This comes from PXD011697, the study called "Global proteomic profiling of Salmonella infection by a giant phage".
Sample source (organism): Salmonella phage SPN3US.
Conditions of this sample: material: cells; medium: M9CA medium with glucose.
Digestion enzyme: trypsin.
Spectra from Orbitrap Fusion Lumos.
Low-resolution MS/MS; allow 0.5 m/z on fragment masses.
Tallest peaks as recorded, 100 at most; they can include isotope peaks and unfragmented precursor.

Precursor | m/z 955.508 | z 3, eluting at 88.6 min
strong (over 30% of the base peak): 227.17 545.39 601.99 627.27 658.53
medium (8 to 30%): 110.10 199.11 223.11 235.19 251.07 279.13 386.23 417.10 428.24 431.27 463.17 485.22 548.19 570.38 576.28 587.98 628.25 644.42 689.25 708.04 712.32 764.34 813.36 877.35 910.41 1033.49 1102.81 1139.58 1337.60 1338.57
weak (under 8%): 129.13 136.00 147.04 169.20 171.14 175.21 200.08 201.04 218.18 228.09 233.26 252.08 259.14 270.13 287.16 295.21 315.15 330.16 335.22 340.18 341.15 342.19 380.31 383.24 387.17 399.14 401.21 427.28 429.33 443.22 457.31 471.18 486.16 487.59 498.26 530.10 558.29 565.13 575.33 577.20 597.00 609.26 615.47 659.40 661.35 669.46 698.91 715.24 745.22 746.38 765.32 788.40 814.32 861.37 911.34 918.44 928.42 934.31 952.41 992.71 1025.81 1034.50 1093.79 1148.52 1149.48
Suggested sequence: HLFNDPHIDLIVIPTPNDTHFPLAK
Probability: 99%
Molecular formula: C134H202N34O36
Calculated mass: 2863.5021 Da
Bonds covered: 16 of 24
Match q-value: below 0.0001
Labelled peaks:
147.04 y_1
218.18 y_2
223.11 a_2
251.07 b_2
428.24 y_4
429.33 y_4 13C
431.27 b_7²⁺
545.39 b_9²⁺
558.29 y_5-NH3
570.38 y_10²⁺
575.33 y_5
576.28 b_15³⁺
601.99 b_10²⁺
609.26 b_5-H2O
627.27 b_5
628.25 b_5 13C
658.53 b_11²⁺
669.46 y_12²⁺
708.04 b_12²⁺
712.32 y_6
764.34 b_13²⁺ or b_20³⁺
813.36 y_7
861.37 b_7
910.41 y_8-H2O
911.34 y_8-H2O 13C
928.42 y_8
1139.58 y_10
1337.60 y_12
1338.57 y_12 13C